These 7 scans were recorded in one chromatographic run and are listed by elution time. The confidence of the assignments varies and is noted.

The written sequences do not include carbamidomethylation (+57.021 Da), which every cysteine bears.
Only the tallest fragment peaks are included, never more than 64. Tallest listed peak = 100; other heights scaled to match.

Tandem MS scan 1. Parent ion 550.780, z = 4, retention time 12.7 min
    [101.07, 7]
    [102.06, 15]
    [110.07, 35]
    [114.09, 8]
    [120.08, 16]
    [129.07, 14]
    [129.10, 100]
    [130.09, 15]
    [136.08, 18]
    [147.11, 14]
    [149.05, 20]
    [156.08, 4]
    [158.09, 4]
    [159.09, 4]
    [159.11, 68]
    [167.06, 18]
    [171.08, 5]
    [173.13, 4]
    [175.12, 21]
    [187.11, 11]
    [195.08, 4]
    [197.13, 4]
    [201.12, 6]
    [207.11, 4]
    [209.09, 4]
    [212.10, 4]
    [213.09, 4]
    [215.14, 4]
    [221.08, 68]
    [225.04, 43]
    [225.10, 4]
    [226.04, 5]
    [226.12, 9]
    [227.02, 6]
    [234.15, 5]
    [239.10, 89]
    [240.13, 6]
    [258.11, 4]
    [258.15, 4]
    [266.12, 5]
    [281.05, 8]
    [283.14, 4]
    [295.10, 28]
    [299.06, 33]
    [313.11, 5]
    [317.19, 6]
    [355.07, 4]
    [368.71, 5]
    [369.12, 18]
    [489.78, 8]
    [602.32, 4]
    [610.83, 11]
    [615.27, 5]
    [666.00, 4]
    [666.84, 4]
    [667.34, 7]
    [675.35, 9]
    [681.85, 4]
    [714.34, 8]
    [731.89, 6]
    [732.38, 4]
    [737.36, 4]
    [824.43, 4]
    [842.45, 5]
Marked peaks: 129.10 is y1-H2O, 159.11 is a2, 110.07 is immonium H, 102.06 is immonium E, 130.09 is y1-NH3, 147.11 is y1, 187.11 is b2, 714.34 is y6, 101.07 is immonium Q, 842.45 is y7, 615.27 is y5, 824.43 is y7-H2O, 159.09 is immonium W
Suggested sequence: SVEQEENKWKVKVDESHK picked at isotope +1
ID confidence: 35%
Other possibilities: SVEQEEN(deam)KWKVKVDESHK (30%); SVEQ(deam)EENKWKVKVDESHK (25%)
Protein: Kinectin (KTN1, Q86UP2)
Location: 1156-1173

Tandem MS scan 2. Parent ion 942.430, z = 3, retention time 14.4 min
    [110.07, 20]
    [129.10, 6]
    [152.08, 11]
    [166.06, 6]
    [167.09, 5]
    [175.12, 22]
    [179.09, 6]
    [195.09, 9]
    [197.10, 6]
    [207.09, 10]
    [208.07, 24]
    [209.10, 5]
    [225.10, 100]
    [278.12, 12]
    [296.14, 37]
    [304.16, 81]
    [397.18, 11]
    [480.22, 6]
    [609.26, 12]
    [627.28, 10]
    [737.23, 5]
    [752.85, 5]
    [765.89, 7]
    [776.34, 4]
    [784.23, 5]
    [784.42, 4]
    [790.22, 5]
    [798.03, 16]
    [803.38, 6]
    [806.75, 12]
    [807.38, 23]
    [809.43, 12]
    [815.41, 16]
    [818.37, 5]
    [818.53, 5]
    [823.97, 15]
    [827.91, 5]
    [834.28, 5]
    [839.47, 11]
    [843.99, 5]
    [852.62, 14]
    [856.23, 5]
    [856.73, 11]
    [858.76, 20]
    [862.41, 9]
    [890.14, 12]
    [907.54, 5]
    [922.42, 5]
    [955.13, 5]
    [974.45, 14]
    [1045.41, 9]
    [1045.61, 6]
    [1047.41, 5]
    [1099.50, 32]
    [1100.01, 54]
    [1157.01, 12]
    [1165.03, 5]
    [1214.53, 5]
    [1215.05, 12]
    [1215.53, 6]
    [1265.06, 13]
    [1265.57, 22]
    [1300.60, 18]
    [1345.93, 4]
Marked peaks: 225.10 is b2, 304.16 is y2, 1100.01 is y18²⁺+i, 296.14 is b3, 1099.50 is y18²⁺, 807.38 is y13²⁺, 175.12 is y1, 1265.57 is y21²⁺+i, 110.07 is immonium H, 1300.60 is y22²⁺, 974.45 is y8, 1265.06 is y21²⁺, 1215.05 is y20²⁺+i, 609.26 is b6-H2O, 278.12 is b3-H2O, 397.18 is b4, 627.28 is b6, 207.09 is b2-H2O, 197.10 is a2, 480.22 is b5-H2O, 1214.53 is y20²⁺, 922.42 is y15²⁺, 209.10 is internal HA, 776.34 is y6
Suggested sequence: SHATTEPEQTEPEQREPTPYPDER picked at isotope +1
ID confidence: 90%
Chemical formula: C118H178N34O47
Bond coverage: 10 of 23
Protein: Microtubule-associated protein 1A (MAP1A, P78559)
Location: 1940-1963

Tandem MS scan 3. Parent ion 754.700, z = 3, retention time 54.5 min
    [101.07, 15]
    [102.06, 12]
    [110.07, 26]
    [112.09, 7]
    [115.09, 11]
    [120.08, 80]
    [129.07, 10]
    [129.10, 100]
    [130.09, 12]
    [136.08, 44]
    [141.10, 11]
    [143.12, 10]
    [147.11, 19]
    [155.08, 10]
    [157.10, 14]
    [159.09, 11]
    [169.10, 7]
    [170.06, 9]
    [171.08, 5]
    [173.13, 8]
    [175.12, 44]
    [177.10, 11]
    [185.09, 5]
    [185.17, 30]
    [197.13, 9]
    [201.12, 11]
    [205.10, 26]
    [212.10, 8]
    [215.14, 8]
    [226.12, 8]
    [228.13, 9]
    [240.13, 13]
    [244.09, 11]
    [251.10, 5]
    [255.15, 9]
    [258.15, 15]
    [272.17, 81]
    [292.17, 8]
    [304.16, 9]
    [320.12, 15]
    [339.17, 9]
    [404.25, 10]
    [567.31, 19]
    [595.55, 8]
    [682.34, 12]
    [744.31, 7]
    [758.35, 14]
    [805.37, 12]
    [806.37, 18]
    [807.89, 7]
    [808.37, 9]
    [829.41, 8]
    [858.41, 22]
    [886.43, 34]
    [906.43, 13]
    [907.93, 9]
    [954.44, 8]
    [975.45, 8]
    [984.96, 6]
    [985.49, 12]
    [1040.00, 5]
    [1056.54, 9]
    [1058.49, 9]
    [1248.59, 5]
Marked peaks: 129.10 is y1-H2O, 120.08 is immonium F, 136.08 is immonium Y, 886.43 is y7, 205.10 is b2, 147.11 is y1, 567.31 is y4, 101.07 is immonium Q, 320.12 is internal GFD, 258.15 is y2-H2O, 906.43 is y16-H2O²⁺, 985.49 is y8, 102.06 is immonium E, 682.34 is y5, 130.09 is y1-NH3, 177.10 is a2, 404.25 is y3, 304.16 is b3, 1056.54 is y9, 228.13 is internal AVG, 829.41 is y6, 112.09 is immonium R-NH3, 984.96 is b18-NH3²⁺
Suggested sequence: FGVQSERQDSAAVGFDYKEK picked at isotope +1
ID confidence: 85%
Other possibilities: other (15%)
Chemical formula: C99H149N27O34
Bond coverage: 10 of 19
Protein: Src substrate cortactin (CTTN, Q14247)
Location: 273-292

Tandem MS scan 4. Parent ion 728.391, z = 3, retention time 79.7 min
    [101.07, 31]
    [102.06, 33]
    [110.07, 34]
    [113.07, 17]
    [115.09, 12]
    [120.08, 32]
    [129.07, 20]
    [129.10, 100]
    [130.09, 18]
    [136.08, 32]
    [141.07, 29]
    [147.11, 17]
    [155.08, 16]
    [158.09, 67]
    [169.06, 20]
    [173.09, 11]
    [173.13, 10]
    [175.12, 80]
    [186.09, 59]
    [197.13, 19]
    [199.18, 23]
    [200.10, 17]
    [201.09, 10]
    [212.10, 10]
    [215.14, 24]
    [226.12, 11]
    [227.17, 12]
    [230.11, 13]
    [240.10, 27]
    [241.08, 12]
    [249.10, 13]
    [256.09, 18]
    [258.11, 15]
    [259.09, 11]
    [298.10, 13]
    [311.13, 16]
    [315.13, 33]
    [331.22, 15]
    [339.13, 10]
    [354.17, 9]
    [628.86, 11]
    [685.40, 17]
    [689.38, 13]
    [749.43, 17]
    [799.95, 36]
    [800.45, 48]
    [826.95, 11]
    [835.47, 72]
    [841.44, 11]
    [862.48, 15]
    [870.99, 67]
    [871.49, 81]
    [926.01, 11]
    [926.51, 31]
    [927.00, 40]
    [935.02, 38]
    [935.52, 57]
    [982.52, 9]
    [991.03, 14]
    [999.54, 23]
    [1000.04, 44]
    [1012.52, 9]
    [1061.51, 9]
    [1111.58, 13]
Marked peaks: 871.49 is y15²⁺+i, 175.12 is y1, 835.47 is y14²⁺, 870.99 is y15²⁺, 158.09 is a2, 186.09 is b2, 935.52 is y16²⁺+i, 800.45 is y13²⁺+i, 1000.04 is y17²⁺+i, 935.02 is y16²⁺, 799.95 is y13²⁺, 102.06 is immonium E, 315.13 is b3, 926.51 is y16-NH3²⁺, 101.07 is immonium Q, 240.10 is internal EQ-H2O, 999.54 is y17²⁺, 169.06 is b2-NH3, 200.10 is internal QA, 685.40 is y11²⁺, 749.43 is y12²⁺, 155.08 is internal AT-H2O, 331.22 is y2, 862.48 is y15-NH3²⁺, 258.11 is internal EQ, 991.03 is y17-NH3²⁺, 689.38 is b13-H2O²⁺, 298.10 is b3-NH3, 230.11 is internal TQ, 1111.58 is y9-NH3, 926.01 is y16-H2O²⁺, 826.95 is y14-NH3²⁺, 628.86 is y10²⁺, 173.09 is internal AT, 212.10 is internal TQ-H2O, 201.09 is internal AE, 1012.52 is y8-NH3
Suggested sequence: NAEQAATQLKVQLQEAERR
ID confidence: 99%
Chemical formula: C90H155N31O32
Bond coverage: 10 of 18
Protein: Kinectin (KTN1, Q86UP2)
Location: 478-496

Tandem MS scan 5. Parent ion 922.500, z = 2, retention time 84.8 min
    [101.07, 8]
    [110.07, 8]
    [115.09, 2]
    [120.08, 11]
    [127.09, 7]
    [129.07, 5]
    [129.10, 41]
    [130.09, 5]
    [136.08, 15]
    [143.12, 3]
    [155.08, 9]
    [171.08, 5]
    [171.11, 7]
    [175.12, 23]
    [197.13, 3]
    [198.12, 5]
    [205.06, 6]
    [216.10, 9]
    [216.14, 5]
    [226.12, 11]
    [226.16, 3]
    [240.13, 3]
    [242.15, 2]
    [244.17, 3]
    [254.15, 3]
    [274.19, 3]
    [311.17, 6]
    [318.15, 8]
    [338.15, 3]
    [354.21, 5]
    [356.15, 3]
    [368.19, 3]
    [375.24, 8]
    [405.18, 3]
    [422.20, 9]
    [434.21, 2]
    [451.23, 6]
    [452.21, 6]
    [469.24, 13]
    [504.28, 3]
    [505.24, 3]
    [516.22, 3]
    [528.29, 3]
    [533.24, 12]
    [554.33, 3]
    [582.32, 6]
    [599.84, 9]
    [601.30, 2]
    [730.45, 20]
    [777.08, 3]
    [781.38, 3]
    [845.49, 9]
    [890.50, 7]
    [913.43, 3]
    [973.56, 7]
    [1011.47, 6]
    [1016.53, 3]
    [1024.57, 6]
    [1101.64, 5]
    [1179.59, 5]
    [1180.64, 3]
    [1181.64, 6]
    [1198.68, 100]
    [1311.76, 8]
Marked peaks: 1198.68 is y10, 175.12 is y1, 730.45 is y6, 469.24 is b5-CH4SO, 533.24 is b5, 226.12 is internal PQ, 216.10 is internal SQ, 599.84 is y10²⁺, 101.07 is immonium Q, 1311.76 is y11, 375.24 is y3, 318.15 is b3, 890.50 is precursor-CH4SO²⁺, 171.11 is b2, 973.56 is y8, 205.06 is internal GM(ox), 582.32 is b6-CH4SO, 1181.64 is y10-NH3, 198.12 is internal PQ-CO, 354.21 is internal PQK, 405.18 is b4, 516.22 is b5-NH3, 143.12 is a2, 254.15 is b3-CH4SO, 504.28 is y4, 274.19 is y2, 505.24 is a5, 242.15 is internal QI
Suggested sequence: LGM(ox)SQIPQKDLLETVR
ID confidence: 99%
Chemical formula: C79H138N22O26S
Bond coverage: 11 of 15
Protein: Utrophin (UTRN, P46939)
Location: 642-657

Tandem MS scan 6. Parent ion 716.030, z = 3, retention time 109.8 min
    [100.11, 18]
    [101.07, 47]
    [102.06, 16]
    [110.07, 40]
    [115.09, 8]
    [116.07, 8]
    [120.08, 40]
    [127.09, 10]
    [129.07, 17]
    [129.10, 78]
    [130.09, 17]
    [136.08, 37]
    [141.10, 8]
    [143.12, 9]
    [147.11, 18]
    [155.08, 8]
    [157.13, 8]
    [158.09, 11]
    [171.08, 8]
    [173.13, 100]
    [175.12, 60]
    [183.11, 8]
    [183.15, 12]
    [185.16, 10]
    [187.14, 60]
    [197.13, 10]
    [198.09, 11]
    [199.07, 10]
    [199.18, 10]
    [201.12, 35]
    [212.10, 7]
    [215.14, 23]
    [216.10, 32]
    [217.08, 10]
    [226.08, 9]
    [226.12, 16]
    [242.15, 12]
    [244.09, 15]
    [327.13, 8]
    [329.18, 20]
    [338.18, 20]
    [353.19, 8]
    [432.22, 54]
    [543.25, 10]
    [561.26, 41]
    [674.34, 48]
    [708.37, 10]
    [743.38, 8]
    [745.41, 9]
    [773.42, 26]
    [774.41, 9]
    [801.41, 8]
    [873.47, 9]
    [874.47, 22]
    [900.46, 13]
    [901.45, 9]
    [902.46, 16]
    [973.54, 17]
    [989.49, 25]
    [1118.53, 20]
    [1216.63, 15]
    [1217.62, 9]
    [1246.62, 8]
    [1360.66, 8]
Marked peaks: 173.13 is a2, 175.12 is y1, 432.22 is y4, 674.34 is y6, 101.07 is immonium Q, 561.26 is y5, 201.12 is b2, 773.42 is y7, 989.49 is y9, 329.18 is b3, 1118.53 is y10, 102.06 is immonium E, 902.46 is y8, 158.09 is y1-NH3, 543.25 is y5-H2O, 1246.62 is y11, 1360.66 is y12, 183.11 is b2-H2O, 801.41 is y14²⁺
Suggested sequence: SLQSQLQNKESEVLEGAER picked at isotope +1
ID confidence: 85%
Other possibilities: other (15%)
Chemical formula: C88H149N27O35
Bond coverage: 13 of 18
Protein: Golgin subfamily B member 1 (GOLGB1, Q14789)
Location: 835-853

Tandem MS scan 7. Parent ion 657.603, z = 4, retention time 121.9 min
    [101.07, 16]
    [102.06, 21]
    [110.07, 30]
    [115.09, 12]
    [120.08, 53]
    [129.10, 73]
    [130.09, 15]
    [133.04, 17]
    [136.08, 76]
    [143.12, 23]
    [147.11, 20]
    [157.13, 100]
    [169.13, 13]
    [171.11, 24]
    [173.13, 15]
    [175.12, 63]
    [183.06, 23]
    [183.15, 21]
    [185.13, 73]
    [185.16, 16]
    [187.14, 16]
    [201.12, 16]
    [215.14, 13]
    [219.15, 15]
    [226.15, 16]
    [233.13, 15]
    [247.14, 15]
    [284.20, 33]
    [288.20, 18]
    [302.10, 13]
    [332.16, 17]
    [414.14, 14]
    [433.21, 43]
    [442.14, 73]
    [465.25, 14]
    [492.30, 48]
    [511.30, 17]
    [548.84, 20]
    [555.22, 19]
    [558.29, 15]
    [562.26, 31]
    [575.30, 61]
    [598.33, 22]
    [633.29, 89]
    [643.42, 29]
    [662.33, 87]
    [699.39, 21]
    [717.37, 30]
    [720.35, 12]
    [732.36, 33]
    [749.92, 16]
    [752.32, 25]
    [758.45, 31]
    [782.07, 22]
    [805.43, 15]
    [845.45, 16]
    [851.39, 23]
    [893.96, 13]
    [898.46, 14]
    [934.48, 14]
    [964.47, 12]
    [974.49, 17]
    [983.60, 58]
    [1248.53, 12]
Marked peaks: 157.13 is a2, 136.08 is immonium Y, 185.13 is b2, 175.12 is y1, 983.60 is y8, 492.30 is y8²⁺, 284.20 is b3, 758.45 is y6, 717.37 is y18³⁺, 643.42 is y5, 782.07 is y20³⁺, 699.39 is y12²⁺, 102.06 is immonium E, 548.84 is y9²⁺, 288.20 is y2, 133.04 is immonium C(cam), 101.07 is immonium Q, 749.92 is y13²⁺, 558.29 is internal PPYSL, 805.43 is y14-NH3²⁺, 893.96 is y15²⁺, 302.10 is internal GED
Suggested sequence: AIVPPYSLCQTGEDLPKDKNILR
ID confidence: 99%
Chemical formula: C116H191N31O36S
Bond coverage: 12 of 22
Protein: OTU domain-containing protein 4 (OTUD4, Q01804)
Location: 678-700

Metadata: The biological material was derived from Homo sapiens. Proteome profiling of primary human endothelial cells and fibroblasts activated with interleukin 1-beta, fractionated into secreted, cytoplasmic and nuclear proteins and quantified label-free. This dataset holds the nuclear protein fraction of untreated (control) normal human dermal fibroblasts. Conditions of this sample: material: primary fibroblasts; treatment: untreated control; extract: nuclear protein fraction; method: LC-MS/MS Q Exactive, data-dependent, label-free. Enzyme: trypsin. Fragment ions were generated by HCD.